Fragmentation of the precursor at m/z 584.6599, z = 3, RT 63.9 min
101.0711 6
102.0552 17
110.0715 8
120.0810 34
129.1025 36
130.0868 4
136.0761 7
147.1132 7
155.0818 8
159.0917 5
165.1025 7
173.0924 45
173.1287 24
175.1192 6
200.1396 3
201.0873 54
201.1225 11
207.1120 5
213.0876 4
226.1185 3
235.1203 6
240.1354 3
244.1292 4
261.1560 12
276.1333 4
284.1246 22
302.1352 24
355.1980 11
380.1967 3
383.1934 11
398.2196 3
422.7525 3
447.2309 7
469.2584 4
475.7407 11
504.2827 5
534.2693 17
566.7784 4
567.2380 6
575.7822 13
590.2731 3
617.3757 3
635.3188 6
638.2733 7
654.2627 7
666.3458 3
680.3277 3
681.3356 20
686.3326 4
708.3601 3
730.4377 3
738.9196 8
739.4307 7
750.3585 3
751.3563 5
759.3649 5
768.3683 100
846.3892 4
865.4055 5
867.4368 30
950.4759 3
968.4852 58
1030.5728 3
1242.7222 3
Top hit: FQPHLVWNIDQVKK
Confidence: probable
Alternative assignments: none
Chemical formula: C83H126N22O20
Explained intensity: 19%
Peak identities:
101.0711 6 immonium Q
102.0552 17 unassigned
110.0715 8 immonium H
120.0810 34 immonium F
129.1025 36 y1-H2O
130.0868 4 y1-NH3
136.0761 7 unassigned
147.1132 7 y1
155.0818 8 unassigned
159.0917 5 immonium W
165.1025 7 unassigned
173.0924 45 unassigned
173.1287 24 unassigned
175.1192 6 unassigned
200.1396 3 unassigned
201.0873 54 unassigned
201.1225 11 unassigned
207.1120 5 unassigned
213.0876 4 unassigned
226.1185 3 unassigned
235.1203 6 unassigned
240.1354 3 unassigned
244.1292 4 unassigned
261.1560 12 unassigned
276.1333 4 b2
284.1246 22 unassigned
302.1352 24 unassigned
355.1980 11 unassigned
380.1967 3 unassigned
383.1934 11 unassigned
398.2196 3 unassigned
422.7525 3 y7²⁺
447.2309 7 unassigned
469.2584 4 unassigned
475.7407 11 unassigned
504.2827 5 unassigned
534.2693 17 unassigned
566.7784 4 unassigned
567.2380 6 unassigned
575.7822 13 unassigned
590.2731 3 unassigned
617.3757 3 unassigned
635.3188 6 unassigned
638.2733 7 unassigned
654.2627 7 unassigned
666.3458 3 unassigned
680.3277 3 unassigned
681.3356 20 b11-NH3²⁺
686.3326 4 unassigned
708.3601 3 unassigned
730.4377 3 y6
738.9196 8 y12²⁺
739.4307 7 unassigned
750.3585 3 unassigned
751.3563 5 unassigned
759.3649 5 unassigned
768.3683 100 unassigned
846.3892 4 unassigned
865.4055 5 unassigned
867.4368 30 unassigned
950.4759 3 unassigned
968.4852 58 unassigned
1030.5728 3 y8
1242.7222 3 y10

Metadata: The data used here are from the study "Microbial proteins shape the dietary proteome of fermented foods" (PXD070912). Conditions of this sample: material: tempeh; extract: SDS lysate, S-Trap tryptic peptides. The enzyme used for digestion was trypsin. The instrument was Orbitrap Exploris 480, and the fragmentation method was HCD.